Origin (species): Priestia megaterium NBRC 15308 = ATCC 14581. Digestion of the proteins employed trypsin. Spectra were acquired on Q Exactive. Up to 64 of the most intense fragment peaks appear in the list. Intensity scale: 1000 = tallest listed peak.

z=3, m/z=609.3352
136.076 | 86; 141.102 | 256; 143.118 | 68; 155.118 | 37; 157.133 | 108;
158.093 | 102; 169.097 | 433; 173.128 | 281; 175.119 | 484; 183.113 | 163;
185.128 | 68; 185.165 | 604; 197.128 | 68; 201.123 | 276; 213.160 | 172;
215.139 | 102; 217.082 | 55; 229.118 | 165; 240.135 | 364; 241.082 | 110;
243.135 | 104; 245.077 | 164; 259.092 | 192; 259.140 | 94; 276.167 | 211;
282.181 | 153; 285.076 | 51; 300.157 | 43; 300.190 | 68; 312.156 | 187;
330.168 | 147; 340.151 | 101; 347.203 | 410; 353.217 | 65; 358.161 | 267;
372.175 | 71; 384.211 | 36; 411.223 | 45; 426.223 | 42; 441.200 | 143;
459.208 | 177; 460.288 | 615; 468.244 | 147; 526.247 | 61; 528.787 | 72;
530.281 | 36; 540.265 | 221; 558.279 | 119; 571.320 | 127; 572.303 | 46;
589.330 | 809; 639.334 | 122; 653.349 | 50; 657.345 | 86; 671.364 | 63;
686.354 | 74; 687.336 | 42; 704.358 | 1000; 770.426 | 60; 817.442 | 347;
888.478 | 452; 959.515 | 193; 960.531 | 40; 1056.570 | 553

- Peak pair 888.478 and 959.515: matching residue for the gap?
  The residue matching the gap of 71.037 is alanine (A), residue mass 71.037.

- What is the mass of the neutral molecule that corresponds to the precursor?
  1824.984 Da, which is the difference m/z − 1.00728 multiplied by 3.

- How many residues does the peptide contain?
  A total of 17 residues.

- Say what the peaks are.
  y1 +R (175.119), y2 +T (276.167), y3 +A (347.203), y4 +L (460.288), y5 +E (589.330), y6 +D (704.358), y7 +L (817.442), y8 +A (888.478), y9 +A (959.515), y10 +P (1056.570), y10²⁺ (528.787), b2 +VI (213.160), b3 +S (300.190), b6 +LEE (671.364), b7 +V (770.426), y1-NH3 (158.093), y2-NH3 (259.140), y5-H2O (571.320), y5-NH3 (572.303), y6-NH3 (687.336), b3-H2O (282.181), b6-H2O (653.349), a2 (185.165), PA-CO internal (141.102), AL-CO internal (157.133), PA internal (169.097), IS-CO internal (173.128), IS-H2O internal (183.113), AL internal (185.128), VP internal (197.128), IS internal (201.123), LE-CO internal (215.139), DE-CO internal (217.082), EV internal (229.118), PAA internal (240.135), EE-H2O internal (241.082), LE internal (243.135), DE internal (245.077), EE internal (259.092), ALD internal (300.157), SLE-H2O internal (312.156), SLE internal (330.168), EEV-H2O internal (340.151), PAAL internal (353.217), EEV internal (358.161), LEE internal (372.175), SLEE internal (459.208), PAALD internal (468.244)

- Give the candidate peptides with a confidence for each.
  VISLEEVPAALDELATR
Confidence in the match: 0.99

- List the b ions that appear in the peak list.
  b2, b3, b6 and b7.

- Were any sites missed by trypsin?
  The peptide contains none.

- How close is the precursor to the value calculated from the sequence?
  Expected m/z 609.3350; deviation +0.3 ppm.

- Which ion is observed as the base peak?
  The peak at m/z 704.358 comes from y6, that is, the last 6 residues (DELATR), charge 1+.